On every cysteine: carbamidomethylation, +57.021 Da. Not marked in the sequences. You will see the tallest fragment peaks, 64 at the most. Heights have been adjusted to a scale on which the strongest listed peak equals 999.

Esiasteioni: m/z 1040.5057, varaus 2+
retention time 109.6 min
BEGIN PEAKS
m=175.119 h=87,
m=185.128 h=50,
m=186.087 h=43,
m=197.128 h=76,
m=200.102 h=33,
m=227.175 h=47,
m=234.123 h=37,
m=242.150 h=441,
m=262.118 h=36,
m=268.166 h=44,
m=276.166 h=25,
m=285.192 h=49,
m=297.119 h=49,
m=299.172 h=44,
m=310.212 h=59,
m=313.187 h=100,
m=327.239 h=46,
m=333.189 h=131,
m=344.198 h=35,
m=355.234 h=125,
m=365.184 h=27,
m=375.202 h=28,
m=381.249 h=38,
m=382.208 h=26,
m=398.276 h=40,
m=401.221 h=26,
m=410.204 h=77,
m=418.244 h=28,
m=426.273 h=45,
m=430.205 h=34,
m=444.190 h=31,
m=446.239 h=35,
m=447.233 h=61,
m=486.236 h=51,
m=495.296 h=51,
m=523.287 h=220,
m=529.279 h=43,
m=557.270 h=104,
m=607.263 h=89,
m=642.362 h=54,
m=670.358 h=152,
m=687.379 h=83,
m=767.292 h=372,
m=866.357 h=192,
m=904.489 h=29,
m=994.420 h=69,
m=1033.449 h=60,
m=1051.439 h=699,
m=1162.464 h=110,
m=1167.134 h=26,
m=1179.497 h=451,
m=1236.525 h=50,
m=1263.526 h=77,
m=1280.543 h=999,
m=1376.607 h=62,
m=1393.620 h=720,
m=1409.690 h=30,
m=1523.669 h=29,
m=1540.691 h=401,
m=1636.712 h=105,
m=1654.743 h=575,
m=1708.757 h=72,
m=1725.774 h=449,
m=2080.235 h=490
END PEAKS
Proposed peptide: GALLANFLTQGQVCCNGTR, 99%
Modifications: only the fixed ones | Elemental formula: C86H142N28O28S2 | Monoisotopic mass: 2078.9990 Da | Precursor error: -1.0 ppm | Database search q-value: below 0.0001 | Neutral mass: 2078.997 Da | Order not shown by the fragments: G1-L3
Peak identities:
BEGIN PEAKS
m=175.119 h=87 (y1),
m=185.128 h=50 (internal AL),
m=186.087 h=43 (internal AN),
m=197.128 h=76 (unknown),
m=200.102 h=33 (unknown),
m=227.175 h=47 (internal LL),
m=234.123 h=37 (internal NF-CO),
m=242.150 h=441 (b3),
m=262.118 h=36 (internal NF),
m=268.166 h=44 (unknown),
m=276.166 h=25 (y2),
m=285.192 h=49 (unknown),
m=297.119 h=49 (unknown),
m=299.172 h=44 (internal LAN),
m=310.212 h=59 (unknown),
m=313.187 h=100 (unknown),
m=327.239 h=46 (a4),
m=333.189 h=131 (y3),
m=344.198 h=35 (unknown),
m=355.234 h=125 (b4),
m=365.184 h=27 (unknown),
m=375.202 h=28 (internal NFL),
m=381.249 h=38 (unknown),
m=382.208 h=26 (unknown),
m=398.276 h=40 (a5),
m=401.221 h=26 (unknown),
m=410.204 h=77 (unknown),
m=418.244 h=28 (unknown),
m=426.273 h=45 (b5),
m=430.205 h=34 (y4-NH3),
m=444.190 h=31 (unknown),
m=446.239 h=35 (internal LANF),
m=447.233 h=61 (y4),
m=486.236 h=51 (unknown),
m=495.296 h=51 (unknown),
m=523.287 h=220 (b6-NH3),
m=529.279 h=43 (unknown),
m=557.270 h=104 (unknown),
m=607.263 h=89 (y5),
m=642.362 h=54 (unknown),
m=670.358 h=152 (b7-NH3),
m=687.379 h=83 (b7),
m=767.292 h=372 (y6),
m=866.357 h=192 (y7),
m=904.489 h=29 (unknown),
m=994.420 h=69 (y8),
m=1033.449 h=60 (unknown),
m=1051.439 h=699 (y9),
m=1162.464 h=110 (y10-NH3),
m=1167.134 h=26 (unknown),
m=1179.497 h=451 (y10),
m=1236.525 h=50 (unknown),
m=1263.526 h=77 (y11-NH3),
m=1280.543 h=999 (y11),
m=1376.607 h=62 (y12-NH3),
m=1393.620 h=720 (y12),
m=1409.690 h=30 (unknown),
m=1523.669 h=29 (y13-NH3),
m=1540.691 h=401 (y13),
m=1636.712 h=105 (y14-H2O),
m=1654.743 h=575 (y14),
m=1708.757 h=72 (y15-NH3),
m=1725.774 h=449 (y15),
m=2080.235 h=490 (unknown)
END PEAKS

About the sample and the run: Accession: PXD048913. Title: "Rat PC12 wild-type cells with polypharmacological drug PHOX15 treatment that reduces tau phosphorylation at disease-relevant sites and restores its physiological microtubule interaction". Species: Rattus norvegicus. Protein cleavage by trypsin. These spectra were measured on Q Exactive.